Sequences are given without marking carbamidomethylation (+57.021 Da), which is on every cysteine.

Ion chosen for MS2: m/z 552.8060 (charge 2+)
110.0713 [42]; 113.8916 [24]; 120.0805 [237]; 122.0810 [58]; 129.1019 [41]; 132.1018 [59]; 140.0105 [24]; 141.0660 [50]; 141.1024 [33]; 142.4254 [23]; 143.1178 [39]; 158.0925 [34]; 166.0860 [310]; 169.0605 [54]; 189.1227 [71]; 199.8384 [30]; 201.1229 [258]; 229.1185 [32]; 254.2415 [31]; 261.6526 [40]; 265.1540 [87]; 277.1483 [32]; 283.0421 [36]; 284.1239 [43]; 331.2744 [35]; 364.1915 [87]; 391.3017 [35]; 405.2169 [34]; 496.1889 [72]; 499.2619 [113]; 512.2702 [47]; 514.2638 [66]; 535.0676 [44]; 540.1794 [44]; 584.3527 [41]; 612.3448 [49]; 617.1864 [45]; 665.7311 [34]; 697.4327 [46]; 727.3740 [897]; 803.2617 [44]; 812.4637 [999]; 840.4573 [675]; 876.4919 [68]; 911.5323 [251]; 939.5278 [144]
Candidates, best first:
1) DIERVNIVF: very strong
Elemental formula: C50H81N13O15 | Monoisotopic mass: 1103.5975 Da | Error: -0.1 ppm | Matched intensity: 76% | Precursor neutral mass: 1103.597 Da | Peptide ends: one end was not made by the enzyme
What each peak is: a7 812.4637 | b6 727.3740 | b7 840.4573 | y1 166.0860 | a2 201.1229 | a8 911.5323 | imm. F 120.0805 | b8 939.5278 | internal ERVN 499.2619 | y2 265.1540 | b6 2+ 364.1915 | y7 876.4919 | b4 514.2638 | b2 229.1185

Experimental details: The specimen is from Caenorhabditis elegans. Conditions of this sample: strain: syp-4::ha(ie29); gfp::cosa-1(meIs8); genotype: HA-tagged SYP-4, GFP-tagged COSA-1; material: meiotic nuclei from germline; time: young adult (48 hours after L1); medium: peptone-enriched nematode growth medium with E. coli OP50; treatment: bait: anti-HA antibody (SYP-4::HA); extract: anti-HA immunoprecipitation, in-gel digestion. Proteolytic enzyme: chymotrypsin.